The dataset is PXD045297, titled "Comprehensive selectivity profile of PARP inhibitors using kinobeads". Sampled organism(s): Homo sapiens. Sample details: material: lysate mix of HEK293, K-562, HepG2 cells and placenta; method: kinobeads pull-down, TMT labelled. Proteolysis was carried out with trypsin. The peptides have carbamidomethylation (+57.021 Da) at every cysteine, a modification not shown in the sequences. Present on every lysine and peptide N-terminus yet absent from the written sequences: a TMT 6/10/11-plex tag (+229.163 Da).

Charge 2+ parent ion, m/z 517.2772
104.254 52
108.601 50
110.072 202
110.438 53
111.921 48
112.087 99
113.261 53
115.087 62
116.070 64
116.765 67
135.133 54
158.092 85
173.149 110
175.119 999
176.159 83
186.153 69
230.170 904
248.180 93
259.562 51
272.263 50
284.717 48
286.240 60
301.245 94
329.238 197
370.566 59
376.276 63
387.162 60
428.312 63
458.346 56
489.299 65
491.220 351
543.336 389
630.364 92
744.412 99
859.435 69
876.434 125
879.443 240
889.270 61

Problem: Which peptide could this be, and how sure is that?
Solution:
1) VVDSNDR | 0.98

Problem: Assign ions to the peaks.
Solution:
- 112.087: imm(R-NH3)
- 158.092: y1-NH3
- 175.119: y1
- 230.170: intact tag
- 301.245: a1
- 329.238: b1
- 387.162: y3-NH3
- 428.312: b2
- 491.220: y4
- 543.336: b3
- 630.364: b4
- 744.412: b5
- 859.435: b6

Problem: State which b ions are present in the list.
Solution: b1, b2, b3, b4, b5 and b6.

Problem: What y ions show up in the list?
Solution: y1 and y4.

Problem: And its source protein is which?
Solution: ADP-ribosylation factor 1 (ARF1, P84077), residues 91 to 97; number of other genes with the same peptide: 3.